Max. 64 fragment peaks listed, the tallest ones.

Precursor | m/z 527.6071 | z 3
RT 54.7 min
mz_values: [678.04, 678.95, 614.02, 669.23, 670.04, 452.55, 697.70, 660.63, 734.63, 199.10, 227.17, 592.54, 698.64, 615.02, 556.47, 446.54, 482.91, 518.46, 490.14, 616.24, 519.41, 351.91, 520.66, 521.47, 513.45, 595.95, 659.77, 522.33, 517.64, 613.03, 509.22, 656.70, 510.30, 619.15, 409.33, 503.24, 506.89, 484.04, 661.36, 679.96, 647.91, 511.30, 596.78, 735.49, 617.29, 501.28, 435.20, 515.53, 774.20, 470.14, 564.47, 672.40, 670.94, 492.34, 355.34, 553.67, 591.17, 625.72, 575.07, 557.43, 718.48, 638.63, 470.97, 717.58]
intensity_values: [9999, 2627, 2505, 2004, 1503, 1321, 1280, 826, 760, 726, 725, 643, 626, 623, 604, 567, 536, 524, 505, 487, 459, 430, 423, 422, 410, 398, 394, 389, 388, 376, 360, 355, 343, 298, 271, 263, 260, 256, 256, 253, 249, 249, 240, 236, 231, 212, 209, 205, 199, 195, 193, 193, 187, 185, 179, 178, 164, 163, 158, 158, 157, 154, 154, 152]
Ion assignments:
| m/z | ion |
|---|---|
| 482.91 | y8^2 |
| 556.47 | y9^2 |
| 614.02 | y10^2 |
| 678.04 | y11^2 |
| 452.55 | y11^3 |
| 227.17 | b2 |
| 660.63 | b11^2 |
| 669.23 | y11-18^2 or y11-17^2 |
Best hit: LLQDFFN(+0.98)GRDLNK
Confidence in the match: 0.70
Not ruled out: LLQDFFNGRDLN(+0.98)K - 0.25
The peaks do not settle the modification site.
From protein: Heat shock 70 kDa protein 1A (HSPA1A, P0DMV8)
Taxon: Homo sapiens
Measured neutral mass: 1579.799 Da

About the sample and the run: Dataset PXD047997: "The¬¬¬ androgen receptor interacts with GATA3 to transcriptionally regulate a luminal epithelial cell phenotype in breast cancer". The analysed material came from Homo sapiens. Sample conditions: material: breast cancer cell line chromatin; extract: chromatin immunoprecipitation (RIME). Proteolytic enzyme: trypsin. The instrument in this experiment was LTQ Orbitrap Velos; ions were fragmented by CID. The fragment scans are low resolution (about ±0.5 m/z).